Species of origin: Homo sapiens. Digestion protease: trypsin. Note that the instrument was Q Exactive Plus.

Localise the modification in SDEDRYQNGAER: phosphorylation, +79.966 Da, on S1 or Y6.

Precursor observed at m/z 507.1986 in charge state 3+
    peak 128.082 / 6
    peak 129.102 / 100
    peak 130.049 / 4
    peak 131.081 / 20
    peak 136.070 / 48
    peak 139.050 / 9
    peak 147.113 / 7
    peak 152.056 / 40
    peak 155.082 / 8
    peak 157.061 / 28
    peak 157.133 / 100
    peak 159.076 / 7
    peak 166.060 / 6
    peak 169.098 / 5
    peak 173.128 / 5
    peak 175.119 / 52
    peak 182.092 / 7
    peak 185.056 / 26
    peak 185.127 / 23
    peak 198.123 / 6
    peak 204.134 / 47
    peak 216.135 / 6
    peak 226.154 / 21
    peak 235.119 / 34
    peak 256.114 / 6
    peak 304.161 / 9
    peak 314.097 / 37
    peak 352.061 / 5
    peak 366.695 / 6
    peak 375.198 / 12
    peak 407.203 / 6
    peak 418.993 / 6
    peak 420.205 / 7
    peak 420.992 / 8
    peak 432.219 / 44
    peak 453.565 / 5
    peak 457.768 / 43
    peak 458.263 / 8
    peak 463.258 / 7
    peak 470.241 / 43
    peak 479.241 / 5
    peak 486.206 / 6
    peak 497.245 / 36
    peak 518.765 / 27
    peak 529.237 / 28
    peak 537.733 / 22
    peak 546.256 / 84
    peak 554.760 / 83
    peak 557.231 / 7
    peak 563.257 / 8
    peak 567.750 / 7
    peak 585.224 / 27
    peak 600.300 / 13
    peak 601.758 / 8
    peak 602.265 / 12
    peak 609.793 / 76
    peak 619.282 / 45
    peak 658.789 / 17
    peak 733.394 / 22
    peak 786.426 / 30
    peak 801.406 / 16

It sits on S1: S[Phospho]DEDRYQNGAER. Take y8++ at 497.245, y9++ at 554.760 and y10++ at 619.282: this evidence fits S1 and not Y6.

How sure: confident
Explained peaks: 175.119 -> y1, 304.161 -> y2, 375.198 -> y3, 432.219 -> y4, 546.256 -> y5, 497.245 -> y8++, 554.760 -> y9++, 619.282 -> y10++, 529.237 -> y5-NH3, 185.056 -> b2-H3PO4, 314.097 -> b3-H3PO4, 585.224 -> b5-H3PO4, 563.257 -> int DRYQ